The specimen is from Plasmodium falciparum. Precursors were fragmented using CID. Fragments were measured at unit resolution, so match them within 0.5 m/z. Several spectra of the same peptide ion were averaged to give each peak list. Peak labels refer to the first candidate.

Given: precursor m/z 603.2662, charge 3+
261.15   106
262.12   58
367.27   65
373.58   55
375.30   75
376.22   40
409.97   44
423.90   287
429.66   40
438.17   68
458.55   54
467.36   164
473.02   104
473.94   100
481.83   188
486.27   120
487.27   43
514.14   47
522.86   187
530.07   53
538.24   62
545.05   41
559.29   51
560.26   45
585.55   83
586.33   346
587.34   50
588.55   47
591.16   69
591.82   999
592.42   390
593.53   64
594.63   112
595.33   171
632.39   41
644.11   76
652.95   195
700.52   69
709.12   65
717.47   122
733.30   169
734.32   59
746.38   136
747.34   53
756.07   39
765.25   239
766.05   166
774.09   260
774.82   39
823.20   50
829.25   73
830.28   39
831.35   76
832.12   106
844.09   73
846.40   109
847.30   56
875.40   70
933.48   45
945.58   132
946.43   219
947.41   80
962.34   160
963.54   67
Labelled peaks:
y2: 261.15
y3: 375.30
y5: 632.39
y6: 746.38
y7: 875.40
y7++: 438.17
y8: 962.34
y8++: 481.83
y9++: 538.24
y10++: 595.33
y13++: 774.09
b6: 733.30
b7: 846.40
b7++: 423.90
b8: 933.48
b8++: 467.36
b11++: 652.95
b12++: 717.47
b14++: 831.35
y4-H2O: 486.27
y10-H2O++: 586.33
b9-H2O++: 522.86
b6 iso1: 734.32
y6 iso1: 747.34
Sequence: NFENNNLSENQENNK
ID confidence: 99%
Modified residues: none | Calculated mass: 1806.7769 Da | Intensity explained: 44% | Bonds covered: 11 of 14 | From protein: Aminopeptidase P (APP, A0A144A2H0) | Residues: 84-98 | Organism: Plasmodium falciparum | Stretches of unproven order: N1-F2, E3-N5